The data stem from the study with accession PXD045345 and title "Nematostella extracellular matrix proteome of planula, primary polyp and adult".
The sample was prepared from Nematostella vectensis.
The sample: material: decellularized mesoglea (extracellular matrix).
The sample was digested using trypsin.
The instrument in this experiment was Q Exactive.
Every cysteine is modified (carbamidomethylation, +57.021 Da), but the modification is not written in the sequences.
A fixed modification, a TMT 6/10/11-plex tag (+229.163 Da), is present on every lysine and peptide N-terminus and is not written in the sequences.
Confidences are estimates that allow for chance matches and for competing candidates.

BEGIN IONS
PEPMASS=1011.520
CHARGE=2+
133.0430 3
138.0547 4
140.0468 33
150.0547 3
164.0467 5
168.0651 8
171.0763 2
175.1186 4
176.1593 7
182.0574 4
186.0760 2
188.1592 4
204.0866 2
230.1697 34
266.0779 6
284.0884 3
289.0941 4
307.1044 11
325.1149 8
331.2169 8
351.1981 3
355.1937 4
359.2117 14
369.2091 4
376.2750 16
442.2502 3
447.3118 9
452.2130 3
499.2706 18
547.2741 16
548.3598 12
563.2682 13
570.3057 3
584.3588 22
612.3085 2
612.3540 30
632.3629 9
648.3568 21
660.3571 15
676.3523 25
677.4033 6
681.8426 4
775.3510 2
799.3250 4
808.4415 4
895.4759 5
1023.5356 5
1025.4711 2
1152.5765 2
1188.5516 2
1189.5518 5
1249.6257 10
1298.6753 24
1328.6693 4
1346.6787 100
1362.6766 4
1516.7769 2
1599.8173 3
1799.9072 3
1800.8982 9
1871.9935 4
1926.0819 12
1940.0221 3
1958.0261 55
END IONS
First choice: EM(ox)GIPPEQSMETAK, 99%
Chemical formula: C80[13C]8H146N18[15N]2O29S2
Monoisotopic mass: 2021.0215 Da
Bonds covered: 13 of 13
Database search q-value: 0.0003
Organism: Nematostella vectensis
Precursor neutral mass: 2021.025 Da
Annotation: 230.1697 intact tag, 331.2169 a1, 359.2117 b1, 376.2750 y1, 442.2502 b2-64, 447.3118 y2, 452.2130 int. PPEQ, 499.2706 b3-64, 548.3598 y3, 563.2682 b3, 612.3540 b4-64, 648.3568 a4, 676.3523 b4, 677.4033 y4, 808.4415 y5, 895.4759 y6, 1023.5356 y7, 1152.5765 y8, 1249.6257 y9, 1328.6693 y10-18, 1346.6787 y10, 1516.7769 y12, 1599.8173 y13-64